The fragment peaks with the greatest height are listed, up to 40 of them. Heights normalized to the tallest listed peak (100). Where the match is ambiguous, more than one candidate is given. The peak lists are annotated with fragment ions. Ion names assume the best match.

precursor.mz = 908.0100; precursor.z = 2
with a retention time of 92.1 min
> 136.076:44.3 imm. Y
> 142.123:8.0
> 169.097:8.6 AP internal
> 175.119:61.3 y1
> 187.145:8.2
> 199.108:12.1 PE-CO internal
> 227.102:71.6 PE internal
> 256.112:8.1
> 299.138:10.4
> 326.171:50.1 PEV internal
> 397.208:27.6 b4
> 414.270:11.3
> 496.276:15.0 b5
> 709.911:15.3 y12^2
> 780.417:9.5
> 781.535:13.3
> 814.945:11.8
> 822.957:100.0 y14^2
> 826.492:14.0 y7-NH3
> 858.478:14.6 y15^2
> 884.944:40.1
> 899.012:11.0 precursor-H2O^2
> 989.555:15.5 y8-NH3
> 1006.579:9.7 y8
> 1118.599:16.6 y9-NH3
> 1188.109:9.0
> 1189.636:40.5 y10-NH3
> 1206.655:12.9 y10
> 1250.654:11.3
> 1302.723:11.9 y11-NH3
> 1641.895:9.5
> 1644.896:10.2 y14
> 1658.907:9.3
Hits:
* VAPEVIAEYTVQALRR - 90%
Mods: none | Precursor error: +0.2 ppm | Intensity explained: 78% | Cleavages seen: 7 of 15 | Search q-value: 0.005 | Residues the ladder does not order: P3-E4, A7-E8, Y9-R15

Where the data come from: The sample analysed here came from Cajanus cajan. Leaf proteomes of pod borer susceptible Cajanus cajan and resistant wild relative Cajanus platycarpus are compared after Helicoverpa armigera herbivory. The design likely includes control and herbivore-fed leaves at time points such as 96 h. Recorded for this sample: material: leaf. For digestion, trypsin was used. Measured on Q Exactive HF.